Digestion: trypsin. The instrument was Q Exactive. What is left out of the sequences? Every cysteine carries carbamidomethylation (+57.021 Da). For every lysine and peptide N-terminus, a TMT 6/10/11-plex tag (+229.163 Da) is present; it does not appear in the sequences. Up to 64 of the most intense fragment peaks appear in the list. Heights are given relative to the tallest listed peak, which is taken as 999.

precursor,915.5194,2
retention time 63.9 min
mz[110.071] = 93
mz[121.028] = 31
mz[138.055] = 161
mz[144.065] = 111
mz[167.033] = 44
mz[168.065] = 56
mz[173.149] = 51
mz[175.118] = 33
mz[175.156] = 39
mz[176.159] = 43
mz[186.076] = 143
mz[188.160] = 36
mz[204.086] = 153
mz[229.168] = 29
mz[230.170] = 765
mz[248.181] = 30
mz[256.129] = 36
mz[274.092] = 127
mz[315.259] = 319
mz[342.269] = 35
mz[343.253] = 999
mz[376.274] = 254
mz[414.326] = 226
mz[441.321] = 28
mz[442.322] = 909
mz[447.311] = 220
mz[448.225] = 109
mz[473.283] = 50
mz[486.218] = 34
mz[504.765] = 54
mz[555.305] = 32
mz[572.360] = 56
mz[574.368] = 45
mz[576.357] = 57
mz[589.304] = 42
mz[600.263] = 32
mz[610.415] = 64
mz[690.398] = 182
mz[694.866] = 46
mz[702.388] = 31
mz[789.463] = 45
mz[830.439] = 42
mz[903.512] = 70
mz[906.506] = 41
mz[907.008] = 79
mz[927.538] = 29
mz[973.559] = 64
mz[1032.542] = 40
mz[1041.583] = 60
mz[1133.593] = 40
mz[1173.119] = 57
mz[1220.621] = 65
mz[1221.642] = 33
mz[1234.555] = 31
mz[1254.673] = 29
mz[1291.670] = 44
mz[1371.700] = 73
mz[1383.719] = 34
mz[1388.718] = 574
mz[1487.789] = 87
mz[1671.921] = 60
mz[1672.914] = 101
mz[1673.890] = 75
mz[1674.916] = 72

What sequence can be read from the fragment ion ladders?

In neutral form, the 2+ precursor at m/z 915.5194 has a mass of 1829.024 Da.

We read the y series from the C-terminus, starting from water plus a proton (19.018):
y1 376.274: +357.256 = K(+229.16)
y2 447.311: +71.037 = A
y3 576.357: +129.046 = E
y4 690.398: +114.041 = N
y5 789.463: +99.065 = V
y6 903.512: +114.049 = N
y7 1032.542: +129.030 = E
y8 1133.593: +101.051 = T
y9 1220.621: +87.028 = S
y10 1291.670: +71.049 = A
y11 1388.718: +97.048 = P
y12 1487.789: +99.071 = V
Remainder from the last y ion to MH+: 342.24 = L/I with the terminal +229.16

The b ions, taken from the N-terminus, build up from a proton (1.007):
b1 343.253: +342.246 = L/I with the terminal +229.16
b2 442.322: +99.069 = V
b4 610.415: +168.093 = a gap that could be A + P
b 927.538: +317.123 = a gap that could be M + W
b 1041.583: +114.045 = N
b 1383.719: +342.136 = a gap, left open
(MH+ - H2O) less the final b ion: 428.30 = a gap that could be A + K(+229.16)

Sequence matched: LVPASTENVNEAK (theoretical mass 1829.030 Da). These steps cannot tell L from I.

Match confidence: firm
Peaks accounted for:
376.274,y1
447.311,y2
576.357,y3
690.398,y4
789.463,y5
903.512,y6
1032.542,y7
1133.593,y8
1220.621,y9
1291.670,y10
1388.718,y11
694.866,y11²⁺
1487.789,y12
343.253,b1
442.322,b2
610.415,b4
927.538,b7
1041.583,b8
1254.673,b10
1383.719,b11
1371.700,y11-NH3
315.259,a1
414.326,a2
906.506,parent-H2O²⁺
907.008,parent-NH3²⁺
256.129,int(PAS)
486.218,int(PASTE)
600.263,int(PASTEN)
230.170,intact tag